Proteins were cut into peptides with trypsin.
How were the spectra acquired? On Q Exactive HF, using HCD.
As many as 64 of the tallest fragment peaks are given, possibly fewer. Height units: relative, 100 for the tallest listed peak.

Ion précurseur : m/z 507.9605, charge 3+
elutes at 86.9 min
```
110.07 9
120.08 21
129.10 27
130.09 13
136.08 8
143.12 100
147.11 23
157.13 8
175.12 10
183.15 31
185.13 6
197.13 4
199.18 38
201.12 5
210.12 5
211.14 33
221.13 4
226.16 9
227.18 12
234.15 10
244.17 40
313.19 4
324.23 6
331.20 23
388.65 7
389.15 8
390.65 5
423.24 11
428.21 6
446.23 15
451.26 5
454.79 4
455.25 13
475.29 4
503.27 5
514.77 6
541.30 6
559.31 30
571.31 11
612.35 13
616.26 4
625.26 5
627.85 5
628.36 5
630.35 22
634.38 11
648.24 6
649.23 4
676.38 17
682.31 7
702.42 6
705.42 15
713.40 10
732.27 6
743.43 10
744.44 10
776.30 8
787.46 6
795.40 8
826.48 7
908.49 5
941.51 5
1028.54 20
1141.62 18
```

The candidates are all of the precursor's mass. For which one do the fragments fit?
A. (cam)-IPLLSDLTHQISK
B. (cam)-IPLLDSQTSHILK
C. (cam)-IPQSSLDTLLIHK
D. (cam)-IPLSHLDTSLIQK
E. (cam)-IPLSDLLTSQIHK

Result: A, (cam)-IPLLSDLTHQISK. The b and y ions that match come to 13 for A, 8 for B, 3 for C, 5 for D and 8 for E.

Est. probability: 0.85
Explained peaks: 143.12 [a1], 129.10 [y1-H2O], 147.11 [y1], 1028.54 [y9], 1141.62 [y10], 676.38 [y12++], 130.09 [y1-NH3], 612.35 [y5], 571.31 [y10++], 713.40 [y6], 234.15 [y2], 110.07 [Imm-H], 826.48 [y7], 324.23 [internal PLL], 514.77 [y9++], 628.36 [y11++ isotope], 941.51 [y8], 451.26 [y12+++], 627.85 [y11++], 475.29 [y4]